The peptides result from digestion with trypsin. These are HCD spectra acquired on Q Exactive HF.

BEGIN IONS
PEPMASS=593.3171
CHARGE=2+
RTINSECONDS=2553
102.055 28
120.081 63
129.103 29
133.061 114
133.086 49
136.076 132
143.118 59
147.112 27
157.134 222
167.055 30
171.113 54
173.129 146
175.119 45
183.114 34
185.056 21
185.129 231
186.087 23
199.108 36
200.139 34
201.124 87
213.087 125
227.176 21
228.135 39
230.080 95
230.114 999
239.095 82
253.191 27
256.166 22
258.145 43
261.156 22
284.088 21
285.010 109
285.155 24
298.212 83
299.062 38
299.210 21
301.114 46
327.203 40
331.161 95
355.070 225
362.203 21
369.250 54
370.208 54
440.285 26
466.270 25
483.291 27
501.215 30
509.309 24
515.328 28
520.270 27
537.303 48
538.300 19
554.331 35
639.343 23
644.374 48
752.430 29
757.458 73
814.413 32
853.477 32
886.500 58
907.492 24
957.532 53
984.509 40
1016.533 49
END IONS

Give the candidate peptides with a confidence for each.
{"AILAANIGMTPN": "99%"}

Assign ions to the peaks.
y1 at 133.061; int IG-CO at 143.118; a2 at 157.134; int IG at 171.113; b2 at 185.129; int AN at 186.087; int TP at 199.108; int NI-CO at 200.139; y2-NH3 at 213.087; int IL at 227.176; int NI at 228.135; y2 at 230.114; int LAA at 256.166; int NIG at 285.155; b3 at 298.212; y3 at 331.161; b4 at 369.250; int LAAN at 370.208; b5 at 440.285; y5-H2O at 501.215; b6-NH3 at 537.303; b6 at 554.331

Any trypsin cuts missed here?
No site was missed.